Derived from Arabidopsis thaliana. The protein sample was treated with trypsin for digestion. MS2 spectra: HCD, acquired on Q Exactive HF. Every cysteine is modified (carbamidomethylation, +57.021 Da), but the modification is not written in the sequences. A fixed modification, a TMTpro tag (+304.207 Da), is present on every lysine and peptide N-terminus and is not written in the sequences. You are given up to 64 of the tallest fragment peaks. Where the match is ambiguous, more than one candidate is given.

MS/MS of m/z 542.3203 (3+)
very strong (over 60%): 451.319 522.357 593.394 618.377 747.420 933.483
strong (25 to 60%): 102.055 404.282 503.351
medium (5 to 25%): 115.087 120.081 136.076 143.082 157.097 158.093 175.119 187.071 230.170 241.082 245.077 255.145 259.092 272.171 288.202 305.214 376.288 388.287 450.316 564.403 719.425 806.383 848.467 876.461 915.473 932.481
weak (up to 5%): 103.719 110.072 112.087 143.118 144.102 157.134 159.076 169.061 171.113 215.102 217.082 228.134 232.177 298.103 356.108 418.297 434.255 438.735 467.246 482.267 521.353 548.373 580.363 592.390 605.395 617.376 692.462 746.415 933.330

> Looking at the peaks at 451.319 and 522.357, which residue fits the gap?
Delta = 71.038; match: alanine (A) (residue mass 71.037).

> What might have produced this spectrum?
1. VVDEEGVAAK 99%

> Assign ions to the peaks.
102.055: immonium E | 115.087: int AA-28 | 143.082: int AA | 143.118: int VA-28 | 157.097: int GV | 159.076: int EG-28 | 169.061: int EG-18 | 171.113: int VA | 187.071: int EG | 215.102: int VD | 217.082: int DE-28 | 228.134: int GVA | 241.082: int EE-18 | 245.077: int DE | 259.092: int EE | 305.214: whole tag | 376.288: a1 | 404.282: b1 | 451.319: y1 | 503.351: b2 | 522.357: y2 | 593.394: y3 | 618.377: b3 | 692.462: y4 | 719.425: a4 | 747.420: b4 | 848.467: a5 | 876.461: b5 | 915.473: b6-18 | 933.483: b6

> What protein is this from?
(thale cress) hypothetical protein (AT9943_LOCUS17769, A0A7G2FAQ8), residues 83 to 92 (not unique: other genes encoding it, 3).

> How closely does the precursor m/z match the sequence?
Calculation gives m/z 542.3182, hence an error of +3.8 ppm.

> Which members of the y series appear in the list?
y1, y2, y3 and y4.